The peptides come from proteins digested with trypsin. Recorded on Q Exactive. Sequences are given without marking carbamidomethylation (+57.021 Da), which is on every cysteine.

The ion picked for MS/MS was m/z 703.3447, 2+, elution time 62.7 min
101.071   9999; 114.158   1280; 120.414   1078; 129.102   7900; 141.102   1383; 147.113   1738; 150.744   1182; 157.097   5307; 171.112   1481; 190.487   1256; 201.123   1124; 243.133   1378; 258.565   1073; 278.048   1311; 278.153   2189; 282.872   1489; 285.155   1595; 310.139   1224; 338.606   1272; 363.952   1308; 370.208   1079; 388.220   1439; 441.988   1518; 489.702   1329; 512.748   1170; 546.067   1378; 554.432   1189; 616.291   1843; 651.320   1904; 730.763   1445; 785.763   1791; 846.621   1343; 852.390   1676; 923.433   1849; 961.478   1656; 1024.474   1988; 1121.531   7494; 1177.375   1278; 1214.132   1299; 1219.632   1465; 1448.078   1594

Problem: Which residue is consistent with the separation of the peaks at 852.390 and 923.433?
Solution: Taking the difference yields 71.043, in agreement with alanine (A), residue mass 71.037.

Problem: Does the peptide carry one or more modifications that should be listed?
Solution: Modifications to report: none.

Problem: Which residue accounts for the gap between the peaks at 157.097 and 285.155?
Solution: The step is 128.058; glutamine (Q) has residue mass 128.059 and matches it.

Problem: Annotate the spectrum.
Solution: 147.113 [y1 +K] | 278.153 [y2 +M] | 651.320 [y5 +MLE] | 852.390 [y7 +SN] | 923.433 [y8 +A] | 1024.474 [y9 +T] | 512.748 [y9++] | 1121.531 [y10 +P] | 157.097 [b2 +GV] | 285.155 [b3 +Q] | 616.291 [y11-H2O++] | 129.102 [a2] | 243.133 [int(LE)] | 101.071 [Q immonium]

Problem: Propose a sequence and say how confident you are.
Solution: GVQPTASNMLEMK
Match confidence: near certain